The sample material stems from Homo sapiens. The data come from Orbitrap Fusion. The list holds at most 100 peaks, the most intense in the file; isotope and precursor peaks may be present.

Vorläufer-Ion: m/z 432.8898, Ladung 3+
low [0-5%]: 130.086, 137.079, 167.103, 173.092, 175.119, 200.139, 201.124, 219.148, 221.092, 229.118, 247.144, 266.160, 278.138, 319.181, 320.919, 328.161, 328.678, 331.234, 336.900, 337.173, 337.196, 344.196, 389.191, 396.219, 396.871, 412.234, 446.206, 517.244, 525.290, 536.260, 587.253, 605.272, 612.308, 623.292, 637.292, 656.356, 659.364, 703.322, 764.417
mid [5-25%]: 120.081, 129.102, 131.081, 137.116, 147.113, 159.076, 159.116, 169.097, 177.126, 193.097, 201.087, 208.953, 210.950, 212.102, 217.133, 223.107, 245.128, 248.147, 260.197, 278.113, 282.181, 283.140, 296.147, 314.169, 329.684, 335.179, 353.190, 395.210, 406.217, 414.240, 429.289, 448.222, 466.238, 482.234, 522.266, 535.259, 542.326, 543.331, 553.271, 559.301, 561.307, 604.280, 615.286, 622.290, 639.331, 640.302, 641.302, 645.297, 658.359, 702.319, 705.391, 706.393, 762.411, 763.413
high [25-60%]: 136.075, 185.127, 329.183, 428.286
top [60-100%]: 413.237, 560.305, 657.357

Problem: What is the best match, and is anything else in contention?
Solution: K[+8.0142]EAESSPFVER[+10.0083] (high, 99%)

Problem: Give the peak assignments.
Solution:
120.081	imm. F
173.092	internal EA-CO
185.127	y1
201.087	internal EA
201.124	internal VE-CO
217.133	internal PF-CO
219.148	internal FV-CO
229.118	internal VE
245.128	internal PF
247.144	internal FV
248.147	b2-H2O
266.160	b2
314.169	y2
319.181	b3-H2O
329.183	y5++
329.684	y5++ M+1
337.196	b3
344.196	internal PFV
413.237	y3
414.240	y3 M+1
466.238	b4
535.259	b5-H2O
536.260	b5-H2O M+1
553.271	b5
560.305	y4
561.307	y4 M+1
612.308	a6
622.290	b6-H2O
623.292	b6-H2O M+1
640.302	b6
641.302	b6 M+1
657.357	y5
658.359	y5 M+1
659.364	y5 M+2